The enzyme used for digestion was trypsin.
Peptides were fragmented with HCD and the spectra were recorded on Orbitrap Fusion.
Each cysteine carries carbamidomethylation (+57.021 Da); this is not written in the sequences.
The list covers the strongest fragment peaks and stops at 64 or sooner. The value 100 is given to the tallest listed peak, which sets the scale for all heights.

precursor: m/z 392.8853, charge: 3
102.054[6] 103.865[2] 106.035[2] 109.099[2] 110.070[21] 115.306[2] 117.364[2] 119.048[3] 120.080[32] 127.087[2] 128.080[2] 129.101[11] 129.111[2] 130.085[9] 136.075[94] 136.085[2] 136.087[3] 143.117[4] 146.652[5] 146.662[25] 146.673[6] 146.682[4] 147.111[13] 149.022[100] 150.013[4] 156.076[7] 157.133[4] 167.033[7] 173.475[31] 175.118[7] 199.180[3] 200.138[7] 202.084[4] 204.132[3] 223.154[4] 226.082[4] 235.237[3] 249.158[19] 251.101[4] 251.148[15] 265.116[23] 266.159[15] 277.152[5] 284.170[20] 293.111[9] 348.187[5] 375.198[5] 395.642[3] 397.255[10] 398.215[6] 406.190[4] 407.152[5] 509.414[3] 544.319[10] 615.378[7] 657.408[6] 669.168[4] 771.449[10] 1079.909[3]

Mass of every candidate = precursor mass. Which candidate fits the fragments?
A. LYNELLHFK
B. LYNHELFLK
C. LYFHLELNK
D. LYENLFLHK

Pick D, LYENLFLHK. A count of matched b and y ions gives 4 for A, 2 for B, 2 for C and 8 for D.

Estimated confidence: 0.99
Labelled peaks:
ion	m/z
y1	147.111
y2	284.170
y3	397.255
y4	544.319
y5	657.408
y6	771.449
b2	277.152
b3	406.190
y1-H2O	129.101
y1-NH3	130.085
y2-H2O	266.159
a2	249.158
int. NLF	375.198
int. FLH	398.215
int. YEN	407.152
imm. E	102.054
imm. H	110.070
imm. F	120.080
imm. Y	136.075